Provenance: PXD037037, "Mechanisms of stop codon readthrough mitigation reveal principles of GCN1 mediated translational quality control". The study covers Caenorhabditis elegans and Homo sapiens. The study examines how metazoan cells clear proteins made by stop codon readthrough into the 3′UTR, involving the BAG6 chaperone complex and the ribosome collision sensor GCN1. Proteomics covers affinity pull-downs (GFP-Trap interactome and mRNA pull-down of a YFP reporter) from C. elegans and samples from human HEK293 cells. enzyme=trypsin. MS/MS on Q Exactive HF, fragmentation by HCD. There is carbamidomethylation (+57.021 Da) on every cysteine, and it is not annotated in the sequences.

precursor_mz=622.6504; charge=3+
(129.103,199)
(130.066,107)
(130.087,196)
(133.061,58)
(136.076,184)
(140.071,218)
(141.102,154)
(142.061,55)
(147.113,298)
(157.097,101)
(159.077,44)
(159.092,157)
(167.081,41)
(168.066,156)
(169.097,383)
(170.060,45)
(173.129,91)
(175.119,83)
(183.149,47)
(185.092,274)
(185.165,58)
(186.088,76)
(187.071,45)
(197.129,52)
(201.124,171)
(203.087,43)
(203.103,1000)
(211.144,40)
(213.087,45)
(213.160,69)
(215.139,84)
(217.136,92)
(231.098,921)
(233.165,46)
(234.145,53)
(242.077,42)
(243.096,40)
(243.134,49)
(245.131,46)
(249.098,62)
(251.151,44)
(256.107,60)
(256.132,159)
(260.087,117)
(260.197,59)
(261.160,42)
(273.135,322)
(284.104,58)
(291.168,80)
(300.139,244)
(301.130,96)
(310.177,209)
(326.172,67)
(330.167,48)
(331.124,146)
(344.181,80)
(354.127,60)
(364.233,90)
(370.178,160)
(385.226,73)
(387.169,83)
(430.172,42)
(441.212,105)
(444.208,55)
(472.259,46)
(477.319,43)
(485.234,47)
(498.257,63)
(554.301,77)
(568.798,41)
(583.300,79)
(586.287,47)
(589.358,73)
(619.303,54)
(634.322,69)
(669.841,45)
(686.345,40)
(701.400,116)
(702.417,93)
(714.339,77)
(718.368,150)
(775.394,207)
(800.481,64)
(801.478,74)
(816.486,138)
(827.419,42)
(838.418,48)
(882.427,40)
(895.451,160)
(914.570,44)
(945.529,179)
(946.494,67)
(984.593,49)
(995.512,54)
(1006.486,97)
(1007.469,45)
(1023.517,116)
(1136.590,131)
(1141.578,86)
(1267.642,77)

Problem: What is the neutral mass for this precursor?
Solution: (m/z − 1.00728) × 3 = 1864.929 Da.

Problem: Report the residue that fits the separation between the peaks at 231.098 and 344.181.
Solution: Difference 113.083, in line with leucine or isoleucine (L/I) (residue mass 113.084).

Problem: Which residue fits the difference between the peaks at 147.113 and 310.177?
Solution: Between the peaks lies a gap of 163.064, matching tyrosine (Y), for which the residue mass is 163.063.

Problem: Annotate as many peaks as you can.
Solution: a2 = 203.103 | b2 = 231.098 | y1 = 147.113 | int PAM = 300.139 | y2 = 310.177 | y1-H2O = 129.103 | y1-NH3 = 130.087 | imm. Y = 136.076 | y7 = 895.451 | y12++ = 718.368 | y9 = 1136.590 | y8 = 1023.517 | y3 = 441.212 | y8-NH3 = 1006.486 | int SPAM = 387.169 | b3 = 344.181 | y4 = 554.301 | y10 = 1267.642 | y10++ = 634.322 | b3-H2O = 326.172 | int ELS = 330.167 | y6 = 838.418 | y11++ = 669.841 | b2-H2O = 213.087 | y9++ = 568.798

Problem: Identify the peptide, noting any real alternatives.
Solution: TELSPAMIQGHFLMYK
Match confidence: very strong, 99%

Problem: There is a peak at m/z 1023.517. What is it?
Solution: The ion y8 accounts for m/z 1023.517: the last 8 residues (QGHFLMYK), charge 1+.

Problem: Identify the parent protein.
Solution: Mitochondrial chaperone BCS1 (bcs-1, Q20755, Caenorhabditis elegans), residues 410 to 425.

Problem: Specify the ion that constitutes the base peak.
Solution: m/z 203.103 is identified as a2, representing the first 2 residues (TE), charge 1+, minus CO.